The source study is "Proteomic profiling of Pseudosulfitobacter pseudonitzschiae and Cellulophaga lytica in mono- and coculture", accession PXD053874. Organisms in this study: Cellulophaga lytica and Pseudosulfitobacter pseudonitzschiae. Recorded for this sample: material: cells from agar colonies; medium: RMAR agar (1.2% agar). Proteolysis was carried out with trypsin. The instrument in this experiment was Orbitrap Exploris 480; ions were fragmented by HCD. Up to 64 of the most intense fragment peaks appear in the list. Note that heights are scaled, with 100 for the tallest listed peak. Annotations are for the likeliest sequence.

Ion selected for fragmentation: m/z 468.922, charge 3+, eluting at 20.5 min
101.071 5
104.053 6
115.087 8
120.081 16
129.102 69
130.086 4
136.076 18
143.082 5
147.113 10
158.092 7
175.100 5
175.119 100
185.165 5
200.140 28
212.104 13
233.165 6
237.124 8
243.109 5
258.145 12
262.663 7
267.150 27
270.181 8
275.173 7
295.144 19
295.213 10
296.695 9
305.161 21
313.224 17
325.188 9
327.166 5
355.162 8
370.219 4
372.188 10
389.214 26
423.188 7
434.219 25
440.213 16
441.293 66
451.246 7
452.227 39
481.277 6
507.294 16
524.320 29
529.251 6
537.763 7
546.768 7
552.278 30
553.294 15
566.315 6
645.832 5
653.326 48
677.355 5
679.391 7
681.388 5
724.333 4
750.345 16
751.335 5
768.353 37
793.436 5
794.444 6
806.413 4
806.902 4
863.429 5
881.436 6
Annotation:
- y(1), 147.11
- y(2), 275.17
- y(3), 389.21
- y(4), 552.28
- y(5), 653.33
- y(5)^2, 327.17
- y(6), 768.35
- y(7), 881.44
- y(9)^2, 546.77
- b(2), 200.14
- b(3), 313.22
- b(5), 524.32
- b(5)^2, 262.66
- y(1)-H2O, 129.10
- y(1)-NH3, 130.09
- y(2)-NH3, 258.15
- y(3)-NH3, 372.19
- y(6)-H2O, 750.35
- y(7)-H2O, 863.43
- y(9)-H2O^2, 537.76
- b(3)-H2O, 295.21
- b(5)-NH3, 507.29
- internal LPN, 325.19
- internal PNLD, 440.21
- imm. Q, 101.07
- imm. Y, 136.08
Match: AKLPNLDTYNQK
P(correct): 0.99
Modifications: none
Molecular formula: C62H101N17O20
Calculated mass: 1403.7409 Da
Matched intensity: 47%
Cleavages seen: 9 of 11
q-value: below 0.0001
Precursor neutral mass: 1403.744 Da